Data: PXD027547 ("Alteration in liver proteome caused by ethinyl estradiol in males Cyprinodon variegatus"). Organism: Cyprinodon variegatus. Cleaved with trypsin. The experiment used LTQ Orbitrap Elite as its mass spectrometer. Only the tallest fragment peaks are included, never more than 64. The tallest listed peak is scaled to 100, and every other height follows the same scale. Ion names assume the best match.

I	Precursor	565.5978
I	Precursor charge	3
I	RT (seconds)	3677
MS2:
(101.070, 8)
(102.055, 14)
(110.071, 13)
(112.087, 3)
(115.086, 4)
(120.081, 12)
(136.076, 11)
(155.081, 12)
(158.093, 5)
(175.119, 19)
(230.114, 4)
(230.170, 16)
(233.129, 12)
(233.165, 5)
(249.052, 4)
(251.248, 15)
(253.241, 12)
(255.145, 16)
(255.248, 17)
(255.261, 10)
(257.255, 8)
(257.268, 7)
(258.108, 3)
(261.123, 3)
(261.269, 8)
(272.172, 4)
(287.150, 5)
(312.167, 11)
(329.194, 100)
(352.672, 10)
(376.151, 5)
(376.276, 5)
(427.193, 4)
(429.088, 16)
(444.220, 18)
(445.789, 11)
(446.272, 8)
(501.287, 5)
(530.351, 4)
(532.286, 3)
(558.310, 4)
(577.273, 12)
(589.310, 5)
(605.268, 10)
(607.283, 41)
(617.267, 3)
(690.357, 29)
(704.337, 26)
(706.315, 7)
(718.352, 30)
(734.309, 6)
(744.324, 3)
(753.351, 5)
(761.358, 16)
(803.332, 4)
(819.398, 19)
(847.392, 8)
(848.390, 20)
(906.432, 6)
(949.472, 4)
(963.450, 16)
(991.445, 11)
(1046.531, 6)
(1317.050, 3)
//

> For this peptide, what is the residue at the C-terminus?
Arginine (R)

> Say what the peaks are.
102.06 is immonium E, 112.09 is immonium R-17, 120.08 is immonium F, 136.08 is immonium Y, 155.08 is int. GP, 158.09 is y1-17, 175.12 is y1, 233.13 is int. PY-28, 233.17 is a2, 255.15 is y2-17, 261.12 is int. PY, 272.17 is y2, 312.17 is y3-17, 329.19 is y3, 352.67 is y6^2, 376.15 is int. PYD, 427.19 is y4-17, 444.22 is y4, 532.29 is b4, 589.31 is b5, 607.28 is y5, 690.36 is a6, 704.34 is y6, 718.35 is b6, 744.32 is y7-17, 761.36 is y7, 819.40 is a7, 847.39 is b7, 848.39 is y8, 963.45 is a9, 991.45 is b9

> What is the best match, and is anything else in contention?
IFRDGEESGPYDGPR
Probability correct: 0.99

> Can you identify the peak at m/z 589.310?
m/z 589.310 = b5; the first 5 residues (IFRDG), charge 1+.